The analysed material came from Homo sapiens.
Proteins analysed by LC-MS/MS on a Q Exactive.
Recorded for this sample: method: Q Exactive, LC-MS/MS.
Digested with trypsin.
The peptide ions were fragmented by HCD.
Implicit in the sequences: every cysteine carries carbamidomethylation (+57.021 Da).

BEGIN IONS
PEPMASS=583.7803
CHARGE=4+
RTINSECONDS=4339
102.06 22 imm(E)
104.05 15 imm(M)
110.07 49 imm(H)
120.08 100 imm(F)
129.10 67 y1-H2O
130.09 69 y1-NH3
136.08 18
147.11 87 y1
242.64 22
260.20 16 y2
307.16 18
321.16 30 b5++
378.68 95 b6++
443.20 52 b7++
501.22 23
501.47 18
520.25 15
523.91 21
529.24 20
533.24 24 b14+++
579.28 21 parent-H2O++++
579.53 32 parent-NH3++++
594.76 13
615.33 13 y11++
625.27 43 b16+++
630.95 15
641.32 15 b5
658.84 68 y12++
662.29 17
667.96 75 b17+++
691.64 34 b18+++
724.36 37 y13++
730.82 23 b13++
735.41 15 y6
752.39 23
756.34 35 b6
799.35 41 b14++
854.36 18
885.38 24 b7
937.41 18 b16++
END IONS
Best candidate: HRAFEDEMSGRSGHFEQAIK, almost certain
Mass error: +4.6 ppm | Intensity explained: 82% | Cleavages seen: 11 of 19 | Protein: Spectrin beta chain, non-erythrocytic 1 (SPTBN1, Q01082) | Neutral mass: 2331.092 Da